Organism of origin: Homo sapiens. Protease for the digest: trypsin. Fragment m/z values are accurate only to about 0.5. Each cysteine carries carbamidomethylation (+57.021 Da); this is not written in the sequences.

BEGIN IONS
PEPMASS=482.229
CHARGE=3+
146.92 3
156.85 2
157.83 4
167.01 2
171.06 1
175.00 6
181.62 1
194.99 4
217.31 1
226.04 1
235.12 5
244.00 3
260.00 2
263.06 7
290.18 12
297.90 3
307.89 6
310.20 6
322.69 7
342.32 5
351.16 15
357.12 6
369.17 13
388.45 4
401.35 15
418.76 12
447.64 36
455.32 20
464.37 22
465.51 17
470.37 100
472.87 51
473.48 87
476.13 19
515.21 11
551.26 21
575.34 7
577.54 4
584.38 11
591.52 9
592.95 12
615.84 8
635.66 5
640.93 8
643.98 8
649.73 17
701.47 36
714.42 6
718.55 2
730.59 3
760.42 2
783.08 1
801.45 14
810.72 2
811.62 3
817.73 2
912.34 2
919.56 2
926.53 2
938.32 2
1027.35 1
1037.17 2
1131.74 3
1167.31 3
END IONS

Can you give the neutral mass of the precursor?
M = (m/z − 1.00728) × 3 = 1443.665 Da.

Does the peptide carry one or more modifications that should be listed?
Yes, the peptide carries dioxidation on M8.

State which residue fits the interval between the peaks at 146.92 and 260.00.
gap=113.08; residue=leucine or isoleucine (L/I); residue mass=113.08

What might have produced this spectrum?
1. SRAEAESM(diox)YQIK [very likely]

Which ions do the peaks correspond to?
  146.92 y1+
  244.00 b2+
  260.00 y2+
  322.69 b6++
  401.35 y6++
  447.64 b8++
  476.13 parent-H2O+++
  515.21 b5+
  551.26 y4+
  584.38 b10-H2O++
  640.93 b11-H2O++
  649.73 b11++
  714.42 y5+
  801.45 y6+

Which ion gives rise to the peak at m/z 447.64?
Assignment for m/z 447.64: b8++, i.e. the first 8 residues (SRAEAESM), charge 2+.

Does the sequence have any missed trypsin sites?
1, located after R2.

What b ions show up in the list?
b2, b5, b6, b8 and b11.